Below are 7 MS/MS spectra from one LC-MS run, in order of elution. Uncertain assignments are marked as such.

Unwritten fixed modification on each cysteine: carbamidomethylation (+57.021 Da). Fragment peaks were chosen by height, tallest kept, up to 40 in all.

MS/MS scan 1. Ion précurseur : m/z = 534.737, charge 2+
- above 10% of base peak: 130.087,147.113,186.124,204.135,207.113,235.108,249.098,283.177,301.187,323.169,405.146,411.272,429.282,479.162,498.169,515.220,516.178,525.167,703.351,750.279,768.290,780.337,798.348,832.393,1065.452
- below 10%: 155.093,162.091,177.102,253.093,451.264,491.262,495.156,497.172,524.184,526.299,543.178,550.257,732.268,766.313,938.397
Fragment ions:
  147.113 y1 +K
  204.135 y2 +G
  301.187 y3 +P
  429.282 y4 +K
  235.108 b2 +SF
  525.167 b4 +E[+23.9581]H
  768.290 b6 +DK
  130.087 y1-NH3
  186.124 y2-H2O
  283.177 y3-H2O
  411.272 y4-H2O
  526.299 y5-H2O
  750.279 b6-H2O
  207.113 a2
  497.172 a4
  253.093 int HD
First choice: SFEHDKPGK and an aluminium ion in place of three protons (+23.958 Da), position not fixed by the fragments (prob. 0.90)

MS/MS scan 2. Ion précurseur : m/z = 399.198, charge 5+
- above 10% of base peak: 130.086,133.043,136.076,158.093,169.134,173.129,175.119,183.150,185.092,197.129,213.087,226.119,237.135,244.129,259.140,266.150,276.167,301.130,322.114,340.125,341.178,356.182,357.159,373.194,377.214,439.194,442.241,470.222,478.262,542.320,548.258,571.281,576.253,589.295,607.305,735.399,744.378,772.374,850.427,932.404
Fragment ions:
  175.119 y1 +R
  276.167 y2 +T
  377.214 y3 +T
  478.262 y4 +T
  607.305 y5 +E
  735.399 y6 +K
  850.427 y7 +D
  340.125 b3 +SDH
  439.194 b4 +V
  576.253 b5 +H
  772.374 b7 +PV
  932.404 b8 +C
  158.093 y1-NH3
  259.140 y2-NH3
  589.295 y5-H2O
  322.114 b3-H2O
  548.258 a5
  744.378 a7
  169.134 int PV-CO
  185.092 int PD-CO
  197.129 int PV
  213.087 int PD
  237.135 int HV
  244.129 int DK
  357.159 int PVC
  470.222 int PDKE
  133.043 imm C(cam)
First choice: SDHVHPVCLPDKETTTR (prob. 0.99)

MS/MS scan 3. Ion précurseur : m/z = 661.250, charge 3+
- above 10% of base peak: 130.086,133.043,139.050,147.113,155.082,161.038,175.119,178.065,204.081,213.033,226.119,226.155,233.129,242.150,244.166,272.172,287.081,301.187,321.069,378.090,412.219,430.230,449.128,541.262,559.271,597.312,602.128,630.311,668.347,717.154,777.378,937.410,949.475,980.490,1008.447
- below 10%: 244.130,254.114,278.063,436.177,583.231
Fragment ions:
  147.113 y1 +K
  244.166 y2 +P
  301.187 y3 +G
  430.230 y4 +E
  559.271 y5 +E
  630.311 y6 +A
  777.378 y7 +F
  937.410 y8 +C
  1008.447 y9 +A
  321.069 b2 +CC
  378.090 b3 +G
  449.128 b4 +A
  602.128 b5 +E[+23.9581]
  717.154 b6 +D
  130.086 y1-NH3
  226.155 y2-H2O
  412.219 y4-H2O
  541.262 y5-H2O
  133.043 a1
  155.082 int GP
  244.130 int DK
First choice: CCGAEDKEACFAEEGPK + an aluminium ion in place of three protons (+23.958 Da) (site open) (prob. 0.90)

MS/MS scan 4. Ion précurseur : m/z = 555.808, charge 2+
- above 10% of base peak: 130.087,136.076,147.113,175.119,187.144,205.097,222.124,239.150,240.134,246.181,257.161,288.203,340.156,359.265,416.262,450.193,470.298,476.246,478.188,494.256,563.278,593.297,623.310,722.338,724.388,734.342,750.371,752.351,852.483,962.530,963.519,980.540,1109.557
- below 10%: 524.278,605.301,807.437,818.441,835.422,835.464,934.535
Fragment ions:
  147.113 y1 +K
  246.181 y2 +V
  359.265 y3 +L
  257.161 b2 +KQ
  752.351 b7
  130.087 y1-NH3
  494.256 y4-H2O
  239.150 b2-H2O
  240.134 b2-NH3
  734.342 b7-H2O
First choice: KQSALAELVK with an aluminium ion in place of three protons (+23.958 Da); the site is not settled (prob. 0.40)

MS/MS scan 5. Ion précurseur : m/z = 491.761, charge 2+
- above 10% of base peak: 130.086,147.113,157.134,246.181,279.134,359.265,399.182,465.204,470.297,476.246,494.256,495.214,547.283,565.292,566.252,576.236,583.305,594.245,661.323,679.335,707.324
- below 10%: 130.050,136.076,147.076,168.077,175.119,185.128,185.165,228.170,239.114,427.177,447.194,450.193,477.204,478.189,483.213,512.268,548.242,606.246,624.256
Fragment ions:
  147.113 y1 +K
  246.181 y2 +V
  359.265 y3 +L
  512.268 y4 +E[+23.9581]
  583.305 y5 +A
  624.256 b6
  130.086 y1-NH3
  228.170 y2-H2O
  494.256 y4-H2O
  565.292 y5-H2O
  606.246 b6-H2O
  157.134 int AL-CO
  185.128 int AL
First choice: QSALAELVK + an aluminium ion in place of three protons (+23.958 Da) (site open) (prob. 0.90)

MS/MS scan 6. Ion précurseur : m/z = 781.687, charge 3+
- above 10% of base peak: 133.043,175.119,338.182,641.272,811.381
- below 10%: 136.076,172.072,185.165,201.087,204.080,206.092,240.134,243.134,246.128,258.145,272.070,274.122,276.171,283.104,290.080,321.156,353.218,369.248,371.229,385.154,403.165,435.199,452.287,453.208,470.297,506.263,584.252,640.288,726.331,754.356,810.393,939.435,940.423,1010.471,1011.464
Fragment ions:
  175.119 y1 +R
  338.182 y2 +Y
  453.208 y3 +N[+0.9840]
  584.252 y4 +M
  641.272 y5 +G
  754.356 y6 +L
  811.381 y7 +G
  940.423 y8 +E
  1011.464 y9 +A
  258.145 b2 +EK
  371.229 b3 +L
  470.297 b4 +V
  321.156 y2-NH3
  435.199 y3-H2O
  240.134 b2-H2O
  353.218 b3-H2O
  452.287 b4-H2O
  172.072 int GN
  201.087 int AE
  243.134 int LE
  246.128 int CL-CO
  272.070 int EC-H2O
  274.122 int CL
  290.080 int EC
  385.154 int ECL-H2O
  403.165 int ECL
  133.043 imm C(cam)
  136.076 imm Y
First choice: EKLVECLEGNCAEGLGMN[+0.9840]YR (prob. 0.99)

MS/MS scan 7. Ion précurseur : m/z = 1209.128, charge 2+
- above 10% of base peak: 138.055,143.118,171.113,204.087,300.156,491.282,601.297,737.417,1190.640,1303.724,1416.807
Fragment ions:
  491.282 y5
  737.417 y7 +FV
  1190.640 y12
  1303.724 y13 +L
  1416.807 y14 +I
  171.113 b2 +GI
  300.156 b3 +E
  143.118 a2
First choice: GIEAGSEDLEILSN[-17.0265]GLVFVSSGLK (prob. 0.35)

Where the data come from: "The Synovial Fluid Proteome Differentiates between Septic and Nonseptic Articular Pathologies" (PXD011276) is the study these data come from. Sample organism: Equus caballus. Sample details: material: synovial fluid; health: osteoarthritis; extract: ProteoMiner low-abundance protein enrichment, on-bead tryptic digest. Digestion protease: trypsin. Mass spectrometer used: Q Exactive.